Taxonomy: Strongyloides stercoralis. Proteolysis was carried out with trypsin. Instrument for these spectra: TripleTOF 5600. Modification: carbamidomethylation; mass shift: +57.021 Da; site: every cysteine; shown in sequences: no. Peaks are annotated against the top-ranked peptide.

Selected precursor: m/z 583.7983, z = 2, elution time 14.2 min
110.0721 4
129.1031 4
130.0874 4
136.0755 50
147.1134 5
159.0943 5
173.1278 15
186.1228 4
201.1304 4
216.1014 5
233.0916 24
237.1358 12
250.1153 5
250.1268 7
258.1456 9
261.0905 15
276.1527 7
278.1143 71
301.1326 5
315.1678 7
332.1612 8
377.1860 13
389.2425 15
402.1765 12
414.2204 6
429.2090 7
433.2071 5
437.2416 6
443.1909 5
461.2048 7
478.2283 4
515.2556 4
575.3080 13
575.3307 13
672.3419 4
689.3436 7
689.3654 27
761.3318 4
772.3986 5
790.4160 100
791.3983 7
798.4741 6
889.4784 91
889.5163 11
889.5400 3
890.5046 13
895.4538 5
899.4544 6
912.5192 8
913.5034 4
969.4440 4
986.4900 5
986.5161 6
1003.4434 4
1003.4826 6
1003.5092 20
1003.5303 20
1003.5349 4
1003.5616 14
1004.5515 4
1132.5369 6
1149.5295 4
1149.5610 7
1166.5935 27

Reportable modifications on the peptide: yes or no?
Nope.

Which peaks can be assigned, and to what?
| m/z | ion |
|---|---|
| 147.1134 | y1 +K |
| 276.1527 | y2 +E |
| 389.2425 | y3 +L |
| 575.3080 | y4 +W |
| 689.3654 | y5 +N |
| 790.4160 | y6 +T |
| 889.4784 | y7 +V |
| 1003.5303 | y8 +N |
| 278.1143 | b2 +YN |
| 377.1860 | b3 +V |
| 478.2283 | b4 +T |
| 129.1031 | y1-H2O |
| 130.0874 | y1-NH3 |
| 258.1456 | y2-H2O |
| 672.3419 | y5-NH3 |
| 772.3986 | y6-H2O |
| 986.4900 | y8-NH3 |
| 261.0905 | b2-NH3 |
| 461.2048 | b4-NH3 |
| 761.3318 | b6-NH3 |
| 1003.4434 | b8-NH3 |
| 250.1153 | a2 |
| 1166.5935 | parent |
| 301.1326 | int. NW |
| 315.1678 | int. NVT |
| 402.1765 | int. TNW |
| 429.2090 | int. NVTN |
| 136.0755 | imm. Y |
| 159.0943 | imm. W |

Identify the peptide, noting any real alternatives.
YNVTNWLEK (confident)

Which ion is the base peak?
The ion observed at m/z 790.4160 is y6. It represents the last 6 residues (TNWLEK), charge 1+.

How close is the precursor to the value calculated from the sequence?
Calculated m/z 583.7957 implies an error of +4.5 ppm.